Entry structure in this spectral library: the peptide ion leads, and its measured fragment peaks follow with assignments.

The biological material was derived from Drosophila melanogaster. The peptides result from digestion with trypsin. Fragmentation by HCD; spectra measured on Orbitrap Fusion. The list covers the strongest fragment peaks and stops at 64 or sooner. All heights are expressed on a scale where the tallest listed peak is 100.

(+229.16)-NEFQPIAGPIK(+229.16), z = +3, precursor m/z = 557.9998
748.382 : 100 [b4]
473.255 : 80 [b2]
183.149 : 75 [int(PI-CO)]
620.323 : 66 [b3]
376.275 : 64 [y1]
120.081 : 62 [immonium F]
714.470 : 52 [y5]
643.433 : 41 [y4]
586.412 : 33 [y3]
230.169 : 31 [intact tag]
720.386 : 26 [a4]
489.360 : 26 [y2]
637.350 : 24
211.144 : 14 [int(PI)]
344.212 : 14 [b1]
155.081 : 13 [int(GP)]
293.710 : 12 [y3(2+)]
445.260 : 11 [a2]
592.327 : 11 [a3]
227.965 : 8
463.307 : 6
423.221 : 6
514.318 : 6
415.250 : 5
731.358 : 5 [b4-NH3]
374.694 : 5
282.181 : 5 [int(PIA)]
287.662 : 5
627.399 : 4
296.667 : 4
227.954 : 4
226.118 : 4 [int(QP)]
110.071 : 4
279.149 : 4
248.180 : 3
747.381 : 3
924.607 : 3 [y7]
386.261 : 3
673.442 : 3
367.229 : 3
1163.493 : 3
619.322 : 3
740.480 : 3
339.205 : 3 [int(QPI)]
602.314 : 3 [b3-H2O]
931.174 : 3
276.135 : 3 [int(FQ)]
345.196 : 3
237.131 : 2
492.920 : 2
608.391 : 2
807.492 : 2
1180.760 : 2
179.027 : 2
319.179 : 2
194.062 : 2
755.405 : 2
524.494 : 2
274.187 : 2
172.072 : 2
301.659 : 2
238.155 : 2
547.381 : 2
125.380 : 2
Match confidence: confident, 99%